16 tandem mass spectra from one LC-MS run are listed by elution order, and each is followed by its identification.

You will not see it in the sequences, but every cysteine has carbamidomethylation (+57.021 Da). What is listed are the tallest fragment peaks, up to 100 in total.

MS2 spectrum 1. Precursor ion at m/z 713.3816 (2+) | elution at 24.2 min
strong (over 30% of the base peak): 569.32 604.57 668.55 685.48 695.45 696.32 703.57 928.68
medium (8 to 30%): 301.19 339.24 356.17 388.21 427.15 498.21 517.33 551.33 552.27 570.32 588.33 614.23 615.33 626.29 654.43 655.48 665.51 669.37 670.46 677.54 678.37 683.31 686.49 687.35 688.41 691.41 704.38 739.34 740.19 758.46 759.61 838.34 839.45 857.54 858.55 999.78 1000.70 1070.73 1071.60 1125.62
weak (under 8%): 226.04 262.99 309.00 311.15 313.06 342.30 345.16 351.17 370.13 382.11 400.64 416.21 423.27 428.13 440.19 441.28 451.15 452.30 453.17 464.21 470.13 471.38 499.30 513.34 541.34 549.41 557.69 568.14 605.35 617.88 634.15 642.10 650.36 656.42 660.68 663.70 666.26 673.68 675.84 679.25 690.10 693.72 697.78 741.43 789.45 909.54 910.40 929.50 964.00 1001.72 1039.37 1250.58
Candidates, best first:
- FAHAAAVAVAESPGK (secure)
Ions assigned:
604.57 y13++
569.32 b6
928.68 y10
668.55 b7
857.54 y9
999.78 y11
1070.73 y12
356.17 b3
551.33 b6-H2O
427.15 b4
758.46 y8
388.21 y4
570.32 b6 13C
588.33 y6
1000.70 y11 13C
687.35 y7
858.55 y9 13C
669.37 b7 13C
517.33 y5
498.21 b5
839.45 y9-H2O
301.19 y3
838.34 b9
739.34 b8
1125.62 b12
909.54 b10
428.13 b4 13C
929.50 y10 13C
541.34 a6
650.36 b7-H2O

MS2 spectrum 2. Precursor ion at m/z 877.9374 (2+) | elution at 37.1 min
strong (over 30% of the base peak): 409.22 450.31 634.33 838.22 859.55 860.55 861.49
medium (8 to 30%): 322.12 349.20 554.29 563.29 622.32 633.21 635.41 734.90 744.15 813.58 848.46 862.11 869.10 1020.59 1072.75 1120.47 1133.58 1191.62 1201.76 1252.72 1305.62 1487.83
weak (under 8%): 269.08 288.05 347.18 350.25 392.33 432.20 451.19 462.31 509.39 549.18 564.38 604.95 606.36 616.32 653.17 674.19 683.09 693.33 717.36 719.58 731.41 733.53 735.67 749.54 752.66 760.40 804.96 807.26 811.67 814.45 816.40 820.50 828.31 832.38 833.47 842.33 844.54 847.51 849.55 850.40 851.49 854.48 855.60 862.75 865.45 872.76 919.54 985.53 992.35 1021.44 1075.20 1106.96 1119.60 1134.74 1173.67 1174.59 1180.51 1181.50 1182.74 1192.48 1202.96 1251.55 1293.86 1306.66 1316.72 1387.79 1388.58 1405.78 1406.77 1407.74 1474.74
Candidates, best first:
- MHGLDESLHLGDFRK (secure)
Ions assigned:
450.31 y3
869.10 precursor-H2O++
1305.62 b12
744.15 y13++
1201.76 y10
622.32 y5
554.29 b5
1020.59 b9
1133.58 b10
1072.75 y9
734.90 y13-H2O++
1306.66 b12 13C
985.53 y8
1316.72 y11
865.45 b8-H2O
1021.44 b9 13C
1134.74 b10 13C
451.19 y3 13C
854.48 y7-H2O
269.08 b2
1202.96 y10 13C

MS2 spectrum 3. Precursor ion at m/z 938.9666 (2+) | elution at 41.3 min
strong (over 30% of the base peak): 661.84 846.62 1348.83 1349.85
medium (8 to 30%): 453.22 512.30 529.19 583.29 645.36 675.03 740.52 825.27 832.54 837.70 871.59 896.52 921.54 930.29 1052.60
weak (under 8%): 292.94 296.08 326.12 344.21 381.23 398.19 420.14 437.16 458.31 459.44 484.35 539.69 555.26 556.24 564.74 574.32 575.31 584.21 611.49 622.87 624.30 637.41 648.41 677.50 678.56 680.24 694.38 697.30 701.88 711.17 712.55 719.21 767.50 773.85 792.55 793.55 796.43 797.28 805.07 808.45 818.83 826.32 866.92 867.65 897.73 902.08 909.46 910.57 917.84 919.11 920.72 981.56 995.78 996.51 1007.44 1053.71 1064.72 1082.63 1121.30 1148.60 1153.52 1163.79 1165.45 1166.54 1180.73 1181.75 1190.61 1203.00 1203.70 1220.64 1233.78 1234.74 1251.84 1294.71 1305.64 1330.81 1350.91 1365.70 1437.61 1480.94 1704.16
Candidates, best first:
- ANPDMPAQGVAIEAHLDK (secure)
Ions assigned:
1348.83 y13
846.62 y16++
1349.85 y13 13C
512.30 y4 or b5-NH3
896.52 y8
1052.60 y10 or b11
930.29 precursor-H2O++
740.52 y14++
529.19 b5
583.29 y5
825.27 b8
675.03 y13++
837.70 y16-H2O++
981.56 b10
712.55 y6
1294.71 b13
1233.78 y12-H2O
1180.73 y11
398.19 b4
1330.81 y13-H2O
1148.60 b12-NH3
381.23 b4-NH3
694.38 y6-H2O
697.30 b7
1181.75 y11 13C
1251.84 y12
826.32 b8 13C
1365.70 b14
1165.45 b12
680.24 b7-NH3
1166.54 b12 13C
584.21 y5 13C

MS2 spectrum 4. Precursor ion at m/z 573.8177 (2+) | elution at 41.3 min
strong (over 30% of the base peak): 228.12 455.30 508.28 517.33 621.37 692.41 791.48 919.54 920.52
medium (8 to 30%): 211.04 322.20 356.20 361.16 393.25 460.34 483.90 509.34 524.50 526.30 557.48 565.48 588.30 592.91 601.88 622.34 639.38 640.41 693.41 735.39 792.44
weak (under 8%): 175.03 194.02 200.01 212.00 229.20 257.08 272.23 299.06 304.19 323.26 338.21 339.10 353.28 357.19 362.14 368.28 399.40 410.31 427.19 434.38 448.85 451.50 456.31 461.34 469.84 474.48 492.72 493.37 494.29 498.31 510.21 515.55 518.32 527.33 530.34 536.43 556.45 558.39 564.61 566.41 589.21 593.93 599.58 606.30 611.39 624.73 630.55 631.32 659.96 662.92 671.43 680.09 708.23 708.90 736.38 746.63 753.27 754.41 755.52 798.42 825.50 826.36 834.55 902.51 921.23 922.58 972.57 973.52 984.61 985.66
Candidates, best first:
- VQQVAIDAFR (secure)
Ions assigned:
919.54 y8
692.41 y6
920.52 y8 13C
455.30 b4
508.28 y4
791.48 y7
228.12 b2
621.37 y5
356.20 b3
639.38 b6
693.41 y6 13C
526.30 b5
460.34 y8++
792.44 y7 13C
211.04 b2-NH3
322.20 y2
393.25 y3
524.50 y9++
640.41 b6 13C
754.41 b7
902.51 y8-NH3
456.31 b4 13C
972.57 b9
825.50 b8
357.19 b3 13C
304.19 y2-H2O
527.33 b5 13C
339.10 b3-NH3
973.52 b9 13C
755.52 b7 13C
826.36 b8 13C

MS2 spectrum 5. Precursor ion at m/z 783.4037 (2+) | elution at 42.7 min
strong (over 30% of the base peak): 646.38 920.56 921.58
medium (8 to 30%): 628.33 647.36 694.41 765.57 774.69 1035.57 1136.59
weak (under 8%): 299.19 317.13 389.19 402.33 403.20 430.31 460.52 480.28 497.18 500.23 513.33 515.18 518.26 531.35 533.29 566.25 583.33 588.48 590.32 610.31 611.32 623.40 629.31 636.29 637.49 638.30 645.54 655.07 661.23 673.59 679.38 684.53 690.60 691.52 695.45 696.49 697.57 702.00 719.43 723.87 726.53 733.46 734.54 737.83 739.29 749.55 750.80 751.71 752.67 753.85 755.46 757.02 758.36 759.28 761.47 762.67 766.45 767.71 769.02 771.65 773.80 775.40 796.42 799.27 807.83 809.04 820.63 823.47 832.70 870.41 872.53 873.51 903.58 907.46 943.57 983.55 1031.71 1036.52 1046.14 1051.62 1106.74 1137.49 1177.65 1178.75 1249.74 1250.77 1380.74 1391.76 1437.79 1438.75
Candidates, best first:
- KGMLTDPEAYATIR (secure)
Ions assigned:
920.56 y8
646.38 b6
921.58 y8 13C
1136.59 y10
647.36 b6 13C
774.69 precursor-H2O++
1035.57 y9
628.33 b6-H2O
694.41 y6
1137.49 y10 13C
430.31 b4
513.33 b5-H2O
1437.79 y13
623.40 y5
1036.52 y9 13C
531.35 b5
299.19 b3-H2O
719.43 y13++
1249.74 y11
872.53 b8
1438.75 y13 13C
1250.77 y11 13C
1380.74 y12
943.57 b9
317.13 b3
1391.76 b13
903.58 y8-NH3
402.33 a4
873.51 b8 13C
695.45 y6 13C

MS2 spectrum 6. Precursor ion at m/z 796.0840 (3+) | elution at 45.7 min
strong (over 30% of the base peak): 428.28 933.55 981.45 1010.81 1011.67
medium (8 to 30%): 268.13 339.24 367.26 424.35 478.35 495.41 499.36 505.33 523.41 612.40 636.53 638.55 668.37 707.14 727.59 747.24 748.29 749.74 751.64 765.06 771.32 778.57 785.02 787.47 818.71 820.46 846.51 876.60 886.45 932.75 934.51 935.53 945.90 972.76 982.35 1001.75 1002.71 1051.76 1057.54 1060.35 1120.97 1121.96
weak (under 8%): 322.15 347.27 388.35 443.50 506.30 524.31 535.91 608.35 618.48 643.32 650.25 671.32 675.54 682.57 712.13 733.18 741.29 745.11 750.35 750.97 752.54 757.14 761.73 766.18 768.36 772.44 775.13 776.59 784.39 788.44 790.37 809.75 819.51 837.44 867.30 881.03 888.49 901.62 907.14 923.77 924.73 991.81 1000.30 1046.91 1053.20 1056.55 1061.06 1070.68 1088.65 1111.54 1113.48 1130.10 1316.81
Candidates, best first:
- GPLVGVIDHGSGNLHSVCQALQK (secure)
Ions assigned:
1010.81 y19++
933.55 y8
818.71 y15++
505.33 b6-H2O
934.51 y8 13C
932.75 y17++
1060.35 y20++
727.59 b15++
636.53 b7
846.51 y7
747.24 y6
1120.97 b22++
495.41 a6
1001.75 y19-H2O++
751.64 b8
367.26 b4
771.32 b16++ or y22-H2O+++
820.46 b17++
523.41 b6
424.35 b5
268.13 b3
749.74 y14++
1316.81 b14
618.48 b7-H2O
1056.55 b21++
506.30 b6-H2O 13C
752.54 b8 13C
1070.68 y9
888.49 b9
388.35 y3

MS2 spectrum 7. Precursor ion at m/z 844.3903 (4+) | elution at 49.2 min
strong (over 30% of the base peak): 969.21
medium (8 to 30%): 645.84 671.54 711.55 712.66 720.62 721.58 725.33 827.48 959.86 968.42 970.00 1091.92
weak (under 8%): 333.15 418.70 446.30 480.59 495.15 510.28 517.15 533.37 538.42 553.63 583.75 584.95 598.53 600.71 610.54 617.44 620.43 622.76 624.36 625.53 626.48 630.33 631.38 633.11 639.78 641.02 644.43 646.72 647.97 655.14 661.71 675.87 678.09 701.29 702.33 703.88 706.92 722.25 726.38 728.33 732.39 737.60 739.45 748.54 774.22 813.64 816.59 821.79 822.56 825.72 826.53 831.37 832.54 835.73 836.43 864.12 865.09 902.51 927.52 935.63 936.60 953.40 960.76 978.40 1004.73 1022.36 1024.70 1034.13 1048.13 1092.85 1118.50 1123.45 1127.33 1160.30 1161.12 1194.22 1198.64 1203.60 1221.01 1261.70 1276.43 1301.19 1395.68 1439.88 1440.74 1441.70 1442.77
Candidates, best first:
- VHDSVYYCVANMPGAVPHTSTYSLTNSTM(+15.99)R (probable)
Ions assigned:
720.62 b12++
968.42 y18++
711.55 b12-H2O++
725.33 y6
645.84 b11-H2O++ or y18+++
959.86 y18-H2O++ or y18-NH3++
1123.45 b9
624.36 y5
726.38 y6 13C
701.29 b6

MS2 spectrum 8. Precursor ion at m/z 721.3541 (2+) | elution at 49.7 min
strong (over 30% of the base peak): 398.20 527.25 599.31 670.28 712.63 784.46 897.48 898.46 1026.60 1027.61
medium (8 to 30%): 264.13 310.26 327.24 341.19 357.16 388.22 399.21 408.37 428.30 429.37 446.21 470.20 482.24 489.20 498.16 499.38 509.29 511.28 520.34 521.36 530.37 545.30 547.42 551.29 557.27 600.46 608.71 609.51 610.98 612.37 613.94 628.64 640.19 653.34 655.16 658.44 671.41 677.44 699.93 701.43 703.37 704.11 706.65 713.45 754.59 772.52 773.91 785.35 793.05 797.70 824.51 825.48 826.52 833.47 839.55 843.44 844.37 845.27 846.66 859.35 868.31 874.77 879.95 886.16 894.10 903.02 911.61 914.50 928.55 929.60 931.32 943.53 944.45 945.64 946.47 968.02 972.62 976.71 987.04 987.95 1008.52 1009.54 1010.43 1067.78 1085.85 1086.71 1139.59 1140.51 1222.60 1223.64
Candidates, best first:
- SGASIELNAELHSN (secure)
Ions assigned:
712.63 precursor-H2O++
784.46 y7
1026.60 y9
599.31 y5
897.48 y8
1027.61 y9 13C
670.28 y6
398.20 b5-H2O
527.25 b6-H2O
898.46 y8 13C
785.35 y7 13C
825.48 b9-H2O
843.44 b9
357.16 y3
545.30 b6
658.44 b7
613.94 y11++
470.20 y4
653.34 y6-NH3
1139.59 y10
388.22 a5
1222.60 b12
1140.51 y10 13C
844.37 b9 13C
671.41 y6 13C
399.21 b5-H2O 13C
1009.54 y9-NH3
1008.52 y9-H2O

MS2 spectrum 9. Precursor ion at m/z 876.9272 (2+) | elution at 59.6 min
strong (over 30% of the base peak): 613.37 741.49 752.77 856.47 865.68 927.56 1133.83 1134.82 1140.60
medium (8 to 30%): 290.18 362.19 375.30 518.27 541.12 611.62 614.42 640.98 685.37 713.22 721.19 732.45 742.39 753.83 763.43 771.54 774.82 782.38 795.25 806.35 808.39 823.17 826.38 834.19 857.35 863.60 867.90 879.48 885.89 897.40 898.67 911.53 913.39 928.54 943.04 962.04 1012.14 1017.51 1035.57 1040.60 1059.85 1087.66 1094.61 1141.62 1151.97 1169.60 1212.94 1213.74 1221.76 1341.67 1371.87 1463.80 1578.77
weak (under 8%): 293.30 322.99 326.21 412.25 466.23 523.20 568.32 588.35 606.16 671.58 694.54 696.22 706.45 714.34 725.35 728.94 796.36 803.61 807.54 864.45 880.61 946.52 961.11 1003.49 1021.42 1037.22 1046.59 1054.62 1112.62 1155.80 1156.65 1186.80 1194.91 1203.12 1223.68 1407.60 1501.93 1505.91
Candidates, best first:
- TFYEGDIADQPLLDR (secure)
Ions assigned:
613.37 y5
927.56 y8
856.47 y7
1140.60 b10
741.49 y6
752.77 y13++
713.22 b6
928.54 y8 13C
1463.80 b13
826.38 b7
685.37 a6
614.42 y5 13C
867.90 precursor-H2O++
808.39 b7-H2O
857.35 y7 13C
1341.67 y12
1040.60 y9
1578.77 b14
742.39 y6 13C
290.18 y2
1141.62 b10 13C
897.40 b8
879.48 b8-H2O
1112.62 a10
714.34 b6 13C
412.25 b3
523.20 b4-H2O
671.58 y12++
1155.80 y10

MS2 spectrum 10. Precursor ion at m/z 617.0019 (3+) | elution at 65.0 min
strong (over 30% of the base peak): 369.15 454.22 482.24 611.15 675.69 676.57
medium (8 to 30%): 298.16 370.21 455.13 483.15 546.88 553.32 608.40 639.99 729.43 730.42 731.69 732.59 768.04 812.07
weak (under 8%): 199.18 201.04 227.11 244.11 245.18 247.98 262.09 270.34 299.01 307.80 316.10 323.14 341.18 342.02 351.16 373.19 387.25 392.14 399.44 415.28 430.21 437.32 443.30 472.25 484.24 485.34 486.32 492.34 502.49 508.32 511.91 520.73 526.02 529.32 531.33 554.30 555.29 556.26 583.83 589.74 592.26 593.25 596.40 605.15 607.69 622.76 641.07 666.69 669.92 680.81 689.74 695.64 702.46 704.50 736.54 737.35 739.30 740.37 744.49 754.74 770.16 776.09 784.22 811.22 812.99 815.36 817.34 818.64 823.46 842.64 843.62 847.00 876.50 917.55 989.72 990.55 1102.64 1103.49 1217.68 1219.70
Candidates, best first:
- EGEAIAWHLLDELKPK (secure)
Ions assigned:
675.69 y11++
611.15 precursor-H2O+++
369.15 b4-H2O
482.24 b5-H2O
639.99 y10++
729.43 y6
546.88 y9++
731.69 y12++
370.21 b4-H2O 13C
298.16 b3-H2O
553.32 b6-H2O
483.15 b5-H2O 13C
730.42 y6 13C
485.34 y4
244.11 y2
316.10 b3
842.64 y7
486.32 y4 13C
387.25 b4

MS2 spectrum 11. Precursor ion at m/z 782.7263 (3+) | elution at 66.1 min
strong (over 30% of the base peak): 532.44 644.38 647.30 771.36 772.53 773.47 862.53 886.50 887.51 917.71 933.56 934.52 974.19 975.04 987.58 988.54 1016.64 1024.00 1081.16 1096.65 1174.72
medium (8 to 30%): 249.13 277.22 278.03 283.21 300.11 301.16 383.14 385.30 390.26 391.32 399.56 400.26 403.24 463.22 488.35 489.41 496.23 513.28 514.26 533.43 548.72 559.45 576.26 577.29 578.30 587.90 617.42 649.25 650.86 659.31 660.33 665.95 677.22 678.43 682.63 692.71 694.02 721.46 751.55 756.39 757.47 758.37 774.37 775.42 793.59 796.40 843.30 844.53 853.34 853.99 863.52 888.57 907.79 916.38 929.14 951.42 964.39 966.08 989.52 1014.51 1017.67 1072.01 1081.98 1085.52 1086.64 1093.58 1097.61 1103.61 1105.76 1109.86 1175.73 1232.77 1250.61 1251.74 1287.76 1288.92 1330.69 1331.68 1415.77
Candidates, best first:
- NADVLKDFLSFYASQDEQKK (secure)
Ions assigned:
933.56 y8
862.53 y7
1024.00 y17++
974.19 y16++
1081.16 y18++
917.71 y15++
1096.65 y9
1016.64 b9
532.44 y4
647.30 y5
934.52 y8 13C
886.50 b8-NH3
301.16 b3
400.26 b4
1097.61 y9 13C
385.30 y3-H2O
1103.61 b10
513.28 b5
775.42 y6
844.53 y7-H2O or y14-H2O++
863.52 y7 13C
403.24 y3
665.95 y11++
283.21 b3-H2O
756.39 b7
1330.69 y11
1017.67 b9 13C
533.43 y4 13C
1331.68 y11 13C

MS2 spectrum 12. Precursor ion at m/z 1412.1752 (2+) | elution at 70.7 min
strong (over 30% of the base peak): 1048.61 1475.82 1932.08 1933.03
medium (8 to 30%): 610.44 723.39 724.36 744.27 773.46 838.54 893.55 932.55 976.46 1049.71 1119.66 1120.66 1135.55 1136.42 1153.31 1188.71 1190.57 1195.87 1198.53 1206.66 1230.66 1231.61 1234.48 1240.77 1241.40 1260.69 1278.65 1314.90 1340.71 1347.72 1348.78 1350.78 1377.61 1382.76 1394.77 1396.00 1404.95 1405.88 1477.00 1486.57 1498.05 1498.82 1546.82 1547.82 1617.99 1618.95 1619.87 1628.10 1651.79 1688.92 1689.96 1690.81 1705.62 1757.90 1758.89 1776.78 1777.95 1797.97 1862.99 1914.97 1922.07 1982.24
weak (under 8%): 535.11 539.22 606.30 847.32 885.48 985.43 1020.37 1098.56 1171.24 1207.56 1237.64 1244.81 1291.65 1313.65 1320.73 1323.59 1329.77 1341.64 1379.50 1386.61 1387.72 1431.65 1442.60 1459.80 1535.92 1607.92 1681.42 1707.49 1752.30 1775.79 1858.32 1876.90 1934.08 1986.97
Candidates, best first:
- TSEEFLNAGWAAAAGGGNAPIDLASGGYR (secure)
Ions assigned:
1048.61 y10
1475.82 y16
1932.08 y21
1933.03 y21 13C
1049.71 y10 13C
1688.92 y19
723.39 y7
1546.82 y17
1206.66 b11
1617.99 y18
1477.00 y16 13C
610.44 y6
1135.55 b10
1689.96 y19 13C
1119.66 y11
1347.72 y14
1914.97 y21-NH3
1547.82 y17 13C
1120.66 y11 13C
838.54 y8
1188.71 b11-H2O
932.55 b9-NH3
1757.90 b19-H2O
1260.69 b12-NH3
1136.42 b10 13C
1775.79 b19
1459.80 b15-NH3
539.22 y5
1329.77 y14-H2O
1320.73 a13
1244.81 y26-H2O++
1207.56 b11 13C

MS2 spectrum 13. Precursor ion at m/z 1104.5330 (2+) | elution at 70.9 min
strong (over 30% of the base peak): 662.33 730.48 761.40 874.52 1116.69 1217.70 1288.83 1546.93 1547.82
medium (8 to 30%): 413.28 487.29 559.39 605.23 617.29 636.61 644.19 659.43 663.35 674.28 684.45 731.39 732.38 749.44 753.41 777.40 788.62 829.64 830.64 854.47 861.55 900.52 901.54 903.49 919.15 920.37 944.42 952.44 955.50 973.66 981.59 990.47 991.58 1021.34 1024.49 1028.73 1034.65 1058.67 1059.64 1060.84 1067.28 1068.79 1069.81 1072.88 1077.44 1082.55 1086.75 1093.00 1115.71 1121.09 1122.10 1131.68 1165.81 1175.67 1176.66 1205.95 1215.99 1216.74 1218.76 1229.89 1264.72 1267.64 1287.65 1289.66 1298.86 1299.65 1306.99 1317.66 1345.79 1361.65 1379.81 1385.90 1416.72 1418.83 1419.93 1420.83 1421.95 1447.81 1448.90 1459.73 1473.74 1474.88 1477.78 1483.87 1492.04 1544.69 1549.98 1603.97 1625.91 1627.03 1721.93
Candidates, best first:
- LNLEIGDGEFM(+15.99)VLVGPSGCGK (probable)
Ions assigned:
662.33 y7
874.52 y9
1546.93 b14
761.40 y8
1217.70 b11-H2O
1547.82 b14 13C
1625.91 y16
605.23 y6
973.66 y10
1218.76 b11-H2O 13C
663.35 y7 13C
1603.97 b15
1627.03 y16 13C
1267.64 y12
1317.66 b12-NH3
1447.81 b13

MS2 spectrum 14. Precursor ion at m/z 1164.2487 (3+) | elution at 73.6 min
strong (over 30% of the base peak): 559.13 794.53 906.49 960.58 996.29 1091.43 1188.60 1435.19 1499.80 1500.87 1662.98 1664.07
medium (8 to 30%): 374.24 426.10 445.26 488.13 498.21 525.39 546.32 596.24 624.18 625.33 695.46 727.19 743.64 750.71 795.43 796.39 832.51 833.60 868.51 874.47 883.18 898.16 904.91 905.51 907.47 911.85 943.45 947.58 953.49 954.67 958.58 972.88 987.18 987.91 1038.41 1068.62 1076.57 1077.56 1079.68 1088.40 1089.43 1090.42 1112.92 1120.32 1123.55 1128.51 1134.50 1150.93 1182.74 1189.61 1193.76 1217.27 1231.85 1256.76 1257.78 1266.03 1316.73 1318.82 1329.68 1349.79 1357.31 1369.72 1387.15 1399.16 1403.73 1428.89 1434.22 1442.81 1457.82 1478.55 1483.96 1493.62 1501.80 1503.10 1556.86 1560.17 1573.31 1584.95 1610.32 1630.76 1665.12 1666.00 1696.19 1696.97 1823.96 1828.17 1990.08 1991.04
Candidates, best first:
- AGCHVVAVPLAIQWYDVGSFETLAPHLPDDGR (probable)
Ions assigned:
906.49 y8
794.53 b8
559.13 y5
1188.60 b12
1399.16 y25++
695.46 b7
1189.61 b12 13C
907.47 y8 13C
795.43 b8 13C
1630.76 b30++
1666.00 b15
1316.73 b13
1434.22 y26++
624.18 b6
1483.96 y27++
1088.40 y19++
426.10 b4
525.39 b5
445.26 y4-NH3
1150.93 b21++
1457.82 b27-H2O++

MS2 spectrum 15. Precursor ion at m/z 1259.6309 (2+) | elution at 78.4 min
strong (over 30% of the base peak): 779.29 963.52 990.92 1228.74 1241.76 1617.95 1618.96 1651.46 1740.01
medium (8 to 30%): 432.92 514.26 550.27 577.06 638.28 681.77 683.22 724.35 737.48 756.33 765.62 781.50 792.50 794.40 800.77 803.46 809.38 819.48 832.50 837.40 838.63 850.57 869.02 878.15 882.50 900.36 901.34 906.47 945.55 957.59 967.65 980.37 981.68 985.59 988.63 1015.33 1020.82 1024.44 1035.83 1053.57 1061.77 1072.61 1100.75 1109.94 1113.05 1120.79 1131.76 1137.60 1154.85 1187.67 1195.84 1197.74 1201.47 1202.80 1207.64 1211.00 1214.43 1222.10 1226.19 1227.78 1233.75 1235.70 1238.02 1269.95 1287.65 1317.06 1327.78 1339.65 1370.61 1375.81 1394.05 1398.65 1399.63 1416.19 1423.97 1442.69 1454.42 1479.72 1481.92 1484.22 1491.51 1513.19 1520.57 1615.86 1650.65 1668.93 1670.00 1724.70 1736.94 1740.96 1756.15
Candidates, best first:
- M(+15.99)YLDPQHPGVEDLLDFITSGVR (probable)
Ions assigned:
1617.95 y15
1618.96 y15 13C
990.92 y18++
779.29 y7
1740.01 b15
1137.60 b10-NH3
1235.70 y11
1740.96 b15 13C
1120.79 y10
980.37 b8-H2O
1398.65 b12
878.15 y16++
1399.63 b12 13C

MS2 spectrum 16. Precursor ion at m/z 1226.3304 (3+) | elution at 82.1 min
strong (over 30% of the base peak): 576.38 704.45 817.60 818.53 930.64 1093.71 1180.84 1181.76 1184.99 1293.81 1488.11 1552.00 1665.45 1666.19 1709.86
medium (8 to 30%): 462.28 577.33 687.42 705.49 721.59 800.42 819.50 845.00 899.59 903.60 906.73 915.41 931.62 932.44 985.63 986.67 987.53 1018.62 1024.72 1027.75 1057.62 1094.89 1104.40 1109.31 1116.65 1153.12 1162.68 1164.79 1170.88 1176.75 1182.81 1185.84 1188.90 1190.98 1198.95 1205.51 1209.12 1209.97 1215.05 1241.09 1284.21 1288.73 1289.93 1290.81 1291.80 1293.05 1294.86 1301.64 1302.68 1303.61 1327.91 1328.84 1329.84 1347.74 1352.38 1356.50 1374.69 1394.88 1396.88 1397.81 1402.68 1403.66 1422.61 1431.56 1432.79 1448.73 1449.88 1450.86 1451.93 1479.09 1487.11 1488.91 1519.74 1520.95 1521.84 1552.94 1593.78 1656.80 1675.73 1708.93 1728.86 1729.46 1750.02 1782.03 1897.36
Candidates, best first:
- DLSGSIEGKDVLIVEDIIDTGLTLSYLLQNLSSR (probable)
Ions assigned:
576.38 y5
817.60 y7
930.64 y8
704.45 y6
1180.84 y10
1093.71 y9
1666.19 y15
1293.81 y11
1181.76 y10 13C
818.53 y7 13C
705.49 y6 13C
1094.89 y9 13C
931.62 y8 13C
1394.88 y12
1327.91 b13
1294.86 y11 13C
1328.84 b13 13C
1288.73 y23++
462.28 y4
577.33 y5 13C
1293.05 b25++
1162.68 y10-H2O
687.42 y6-NH3

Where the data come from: Organism of origin: Cutibacterium granulosum DSM 20700. Proteins were proteolysed with trypsin. Spectra were recorded on Orbitrap Fusion Lumos using CID fragmentation. Fragments were measured at unit resolution, so match them within 0.5 m/z.